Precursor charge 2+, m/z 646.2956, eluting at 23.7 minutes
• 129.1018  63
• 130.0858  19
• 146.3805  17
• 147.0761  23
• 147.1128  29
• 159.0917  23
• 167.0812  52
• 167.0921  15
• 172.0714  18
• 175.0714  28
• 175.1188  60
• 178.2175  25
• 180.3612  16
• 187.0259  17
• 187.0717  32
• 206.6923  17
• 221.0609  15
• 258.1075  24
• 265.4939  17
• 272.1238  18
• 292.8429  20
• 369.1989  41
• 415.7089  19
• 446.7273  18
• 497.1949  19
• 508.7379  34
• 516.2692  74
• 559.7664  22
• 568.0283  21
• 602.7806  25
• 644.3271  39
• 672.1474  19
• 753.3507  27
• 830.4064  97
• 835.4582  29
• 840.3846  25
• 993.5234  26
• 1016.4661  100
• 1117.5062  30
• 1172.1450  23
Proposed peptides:
  SSTGEWQFH(+57.02)R | 90%
Modifications: carbamidomethylation on H9
Calculated monoisotopic mass: 1290.5741 Da
Error: +1.9 ppm
Matched intensity: 50%
Backbone bonds with an ion: 8 of 9
From protein: Fibronectin, type III domain protein (Fjoh_2054, A5FI78)
Protein's organism: Flavobacterium johnsoniae
Fragment assignments: a2 at 147.0761 | immonium W at 159.0917 | b2 at 175.0714 | y1 at 175.1188 | internal GE at 187.0717 | b3-H2O at 258.1075 | y2 at 369.1989 | y5^2 at 415.7089 | y7^2 at 508.7379 | y3 at 516.2692 | y9^2 at 602.7806 | y4 at 644.3271 | y5 at 830.4064 | y7 at 1016.4661

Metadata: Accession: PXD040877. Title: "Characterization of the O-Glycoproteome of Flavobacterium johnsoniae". The sample was sourced from Flavobacterium johnsoniae UW101. The sample: strain: UW101; extract: SDS-PAGE gel bands, trypsin digest. Proteolysis was carried out with trypsin. Data acquired on Orbitrap Fusion Lumos.